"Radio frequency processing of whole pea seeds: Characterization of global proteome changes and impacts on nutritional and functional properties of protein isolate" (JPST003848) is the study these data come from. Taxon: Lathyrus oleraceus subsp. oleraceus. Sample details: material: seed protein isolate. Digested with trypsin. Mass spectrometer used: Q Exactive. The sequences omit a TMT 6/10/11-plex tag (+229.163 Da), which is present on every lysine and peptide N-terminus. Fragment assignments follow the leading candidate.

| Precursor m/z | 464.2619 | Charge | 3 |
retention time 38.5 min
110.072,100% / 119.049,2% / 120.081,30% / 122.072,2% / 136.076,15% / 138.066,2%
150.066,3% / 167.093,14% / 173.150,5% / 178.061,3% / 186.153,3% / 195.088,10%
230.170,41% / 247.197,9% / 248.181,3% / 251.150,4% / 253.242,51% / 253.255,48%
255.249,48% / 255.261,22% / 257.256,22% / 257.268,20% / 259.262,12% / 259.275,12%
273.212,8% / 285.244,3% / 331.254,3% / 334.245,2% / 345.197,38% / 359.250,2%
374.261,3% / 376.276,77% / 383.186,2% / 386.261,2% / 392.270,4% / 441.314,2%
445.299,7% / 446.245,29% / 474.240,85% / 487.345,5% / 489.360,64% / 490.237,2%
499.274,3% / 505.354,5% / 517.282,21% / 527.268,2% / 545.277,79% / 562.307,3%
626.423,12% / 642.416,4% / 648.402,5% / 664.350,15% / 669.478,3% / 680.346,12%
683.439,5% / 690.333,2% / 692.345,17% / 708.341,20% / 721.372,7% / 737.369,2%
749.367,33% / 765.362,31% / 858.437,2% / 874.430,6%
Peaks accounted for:
110.072 immonium H
474.240 b2
376.276 y1
489.360 y2
230.170 whole tag
345.197 b1
765.362 b5
120.081 immonium F
446.245 a2
708.341 b4
167.093 GH-CO internal
680.346 a4
626.423 y3
195.088 GH internal
683.439 y4
251.150 HL internal
359.250 y1-NH3
737.369 a5
690.333 b4-H2O
Top candidate: DESFGHLK - 99%
Modifications: only the fixed ones; Monoisotopic mass: 1389.7658 Da; Precursor mass error: -1.4 ppm; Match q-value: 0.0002; Measured neutral mass: 1389.764 Da